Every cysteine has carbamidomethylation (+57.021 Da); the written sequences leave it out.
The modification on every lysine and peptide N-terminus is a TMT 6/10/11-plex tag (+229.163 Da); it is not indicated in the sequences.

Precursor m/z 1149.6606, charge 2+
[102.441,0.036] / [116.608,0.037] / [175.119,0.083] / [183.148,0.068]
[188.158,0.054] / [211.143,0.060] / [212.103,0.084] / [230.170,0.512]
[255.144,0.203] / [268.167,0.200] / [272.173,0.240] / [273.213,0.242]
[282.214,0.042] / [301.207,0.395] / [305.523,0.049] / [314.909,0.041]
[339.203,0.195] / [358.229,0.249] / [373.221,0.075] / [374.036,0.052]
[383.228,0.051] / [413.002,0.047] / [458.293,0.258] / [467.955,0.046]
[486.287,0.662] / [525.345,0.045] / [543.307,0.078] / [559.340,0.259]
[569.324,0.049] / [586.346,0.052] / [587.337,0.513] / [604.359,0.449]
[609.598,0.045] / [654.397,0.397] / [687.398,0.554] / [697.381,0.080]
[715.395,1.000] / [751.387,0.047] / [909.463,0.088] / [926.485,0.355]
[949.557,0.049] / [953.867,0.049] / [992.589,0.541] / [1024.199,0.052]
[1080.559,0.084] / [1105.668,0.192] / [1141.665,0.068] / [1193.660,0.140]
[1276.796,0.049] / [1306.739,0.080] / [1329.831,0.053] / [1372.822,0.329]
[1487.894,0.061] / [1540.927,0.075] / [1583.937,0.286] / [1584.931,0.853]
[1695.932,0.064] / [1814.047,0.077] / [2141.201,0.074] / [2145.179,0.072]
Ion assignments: [(715.40, "b5"), (486.29, "b3"), (687.40, "a5"), (992.59, "y9"), (587.34, "b4"), (230.17, "tag ion"), (654.40, "y6"), (301.21, "b1"), (926.49, "b7"), (1372.82, "y13"), (1583.94, "y15"), (559.34, "a4"), (458.29, "a3"), (358.23, "b2"), (273.21, "a1"), (272.17, "y2"), (255.14, "y2-NH3"), (268.17, "internal PGI"), (339.20, "internal PIQ"), (1105.67, "y10"), (1193.66, "b10"), (909.46, "b7-NH3"), (1080.56, "b9"), (212.10, "internal PN"), (175.12, "y1"), (1306.74, "b11"), (697.38, "b5-H2O"), (373.22, "y3"), (183.15, "internal LP-CO"), (211.14, "internal LP"), (383.23, "internal PALT"), (569.32, "b4-H2O")]
Candidates, best first:
1) AGQTQPNPGILPIQPALTPR, probability 0.99
PTMs: only the fixed ones; Elemental formula: C100[13C]4H173N28[15N]O29; Error: +0.3 ppm; Intensity explained: 76%; Bonds covered: 13 of 19; Source protein: AP2-associated protein kinase 1 (AAK1, Q2M2I8); Protein's organism: Homo sapiens; Measured neutral mass: 2297.307 Da; Residues the ladder does not order: P6-N7, P8-G9, P12-Q14, P15-L17

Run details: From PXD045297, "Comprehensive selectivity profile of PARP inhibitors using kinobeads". The sample analysed here came from Homo sapiens. The sample: material: lysate mix of HEK293, K-562, HepG2 cells and placenta; method: kinobeads pull-down, TMT labelled. Protein digestion was performed with trypsin.